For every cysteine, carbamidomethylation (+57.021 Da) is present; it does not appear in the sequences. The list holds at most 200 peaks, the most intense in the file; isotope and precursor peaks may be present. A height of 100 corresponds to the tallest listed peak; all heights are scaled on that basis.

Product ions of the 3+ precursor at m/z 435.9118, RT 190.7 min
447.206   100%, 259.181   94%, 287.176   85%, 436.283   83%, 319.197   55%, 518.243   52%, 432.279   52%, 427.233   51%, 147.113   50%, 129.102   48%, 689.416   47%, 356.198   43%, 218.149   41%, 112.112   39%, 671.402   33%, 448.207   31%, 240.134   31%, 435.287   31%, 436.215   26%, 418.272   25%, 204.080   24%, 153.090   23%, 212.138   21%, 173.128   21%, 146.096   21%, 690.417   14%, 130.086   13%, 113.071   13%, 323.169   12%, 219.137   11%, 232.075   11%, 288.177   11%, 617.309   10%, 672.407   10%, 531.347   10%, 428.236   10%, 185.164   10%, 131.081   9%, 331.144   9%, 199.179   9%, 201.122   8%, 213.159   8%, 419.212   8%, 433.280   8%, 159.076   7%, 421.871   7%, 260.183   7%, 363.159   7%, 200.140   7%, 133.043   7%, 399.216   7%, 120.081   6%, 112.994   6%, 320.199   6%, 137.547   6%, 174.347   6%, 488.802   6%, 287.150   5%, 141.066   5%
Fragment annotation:
120.081,immonium F
129.102,y1-H2O
130.086,y1-NH3
131.081,int GT-CO
133.043,immonium C(cam)
141.066,int GT-H2O
146.096,a1
147.113,y1
159.076,int GT
185.164,int VL-CO
200.140,y2-H2O
201.122,y2-NH3
204.080,int CA-CO
213.159,int VL
218.149,y2
232.075,int CA
259.181,a2
260.183,a2+i
287.176,b2
288.177,b2+i
319.197,y3
320.199,y3+i
331.144,int CAV
419.212,a3
432.279,y4
433.280,y4+i
447.206,b3
448.207,b3+i
518.243,b4
531.347,y5
617.309,b5
671.402,y7-H2O
672.407,y7-H2O+i
689.416,y7
690.417,y7+i
ID: (+26.02)-FLCAVGTVLTAK
Est. probability: 0.90
Calculated monoisotopic mass: 1304.7162 Da; Precursor error: -2.0 ppm; Share of listed intensity explained: 65%; Backbone bonds with an ion: 9 of 11; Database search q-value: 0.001; From protein: Hemoglobin alpha, subunit A (HBAA, B5G3P7); Residues: 129-140; Organism: Taeniopygia guttata; Measured neutral mass: 1304.714 Da; Stretches of unproven order: F1-L2, G6-T7

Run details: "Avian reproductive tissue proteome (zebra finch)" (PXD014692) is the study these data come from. organism=Taeniopygia guttata. Sample details: run type: fraction series; extract: RIPA buffer protein extract, SDS-PAGE in-gel tryptic digest. The peptides come from proteins digested with trypsin. The peptide ions were fragmented by HCD; the mass spectrometer was Q Exactive.